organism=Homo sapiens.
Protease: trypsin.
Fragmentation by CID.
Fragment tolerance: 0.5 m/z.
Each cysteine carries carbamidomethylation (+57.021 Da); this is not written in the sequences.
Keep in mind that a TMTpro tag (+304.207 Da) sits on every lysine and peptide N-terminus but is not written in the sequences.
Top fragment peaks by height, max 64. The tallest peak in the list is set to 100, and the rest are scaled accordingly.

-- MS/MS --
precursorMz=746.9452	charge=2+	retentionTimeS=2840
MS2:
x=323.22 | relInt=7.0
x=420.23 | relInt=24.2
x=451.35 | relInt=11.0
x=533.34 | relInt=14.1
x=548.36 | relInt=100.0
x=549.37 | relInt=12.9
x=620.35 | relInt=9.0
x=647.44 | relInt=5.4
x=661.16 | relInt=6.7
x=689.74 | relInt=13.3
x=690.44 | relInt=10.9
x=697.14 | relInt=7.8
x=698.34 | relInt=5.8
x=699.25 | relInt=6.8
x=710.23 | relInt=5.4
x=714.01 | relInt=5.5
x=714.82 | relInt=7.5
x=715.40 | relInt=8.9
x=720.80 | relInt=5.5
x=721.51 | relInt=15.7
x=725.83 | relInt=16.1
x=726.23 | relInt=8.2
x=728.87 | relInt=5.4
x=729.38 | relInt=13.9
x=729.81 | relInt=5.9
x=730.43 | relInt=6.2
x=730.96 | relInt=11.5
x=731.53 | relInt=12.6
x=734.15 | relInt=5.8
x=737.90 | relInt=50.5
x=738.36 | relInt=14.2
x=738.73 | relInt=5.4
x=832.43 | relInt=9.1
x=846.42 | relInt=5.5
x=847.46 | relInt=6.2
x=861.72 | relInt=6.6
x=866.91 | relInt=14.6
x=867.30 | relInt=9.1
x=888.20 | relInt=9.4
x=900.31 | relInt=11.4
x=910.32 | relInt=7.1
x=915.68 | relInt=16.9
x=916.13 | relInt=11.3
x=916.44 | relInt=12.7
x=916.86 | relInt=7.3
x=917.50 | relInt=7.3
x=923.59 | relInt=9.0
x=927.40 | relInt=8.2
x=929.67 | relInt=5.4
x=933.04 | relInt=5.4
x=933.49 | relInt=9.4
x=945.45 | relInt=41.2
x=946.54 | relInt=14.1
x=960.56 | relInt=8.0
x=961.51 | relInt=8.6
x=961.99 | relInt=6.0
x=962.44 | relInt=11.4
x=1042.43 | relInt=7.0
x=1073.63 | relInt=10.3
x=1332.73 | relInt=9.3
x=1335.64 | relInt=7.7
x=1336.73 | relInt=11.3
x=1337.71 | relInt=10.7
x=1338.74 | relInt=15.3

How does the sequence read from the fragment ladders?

The precursor ion at m/z 746.9452 carries charge 2+, so its neutral mass is 1491.876 Da.

y series, reading in from the C-terminus, initial value water plus a proton (19.018):
y1 451.35: +432.33 = K(+304.21)
y2 548.36: +97.01 = P
y3 647.44: +99.08 = V
y? 960.56: +313.12 = an unassigned stretch
y? 1073.63: +113.07 = L/I
Between the last y ion and the whole peptide (MH+): 419.25 = D with the terminal +304.21

From the N-terminus, the b series, with one proton (1.007) as its origin:
b1 420.23: +419.22 = D with the terminal +304.21
b2 533.34: +113.11 = L/I
b3 620.35: +87.01 = S
b5 846.42: +226.07 = possibly E + P, or L/I + L/I (order not shown)
b6 945.45: +99.03 = V
b7 1042.43: +96.98 = P
From the last b ion to the whole peptide (MH+ - H2O): 432.44 = K(+304.21)

Sequence with mass gaps: DLS<226.07>VPK. L = Leu or Ile.

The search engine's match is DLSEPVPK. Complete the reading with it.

EP weighs 226.095, for the gap of 226.07.
The whole peptide comes to 1491.879 Da, against 1491.876 measured.

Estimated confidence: almost certain
Fragment assignments: {"420.23": "b1", "451.35": "y1", "533.34": "b2", "548.36": "y2", "549.37": "y2 M+1", "620.35": "b3", "647.44": "y3", "737.90": "precursor-18^2", "846.42": "b5", "927.40": "b6-18", "945.45": "b6", "946.54": "b6 M+1", "960.56": "y6", "1042.43": "b7", "1073.63": "y7"}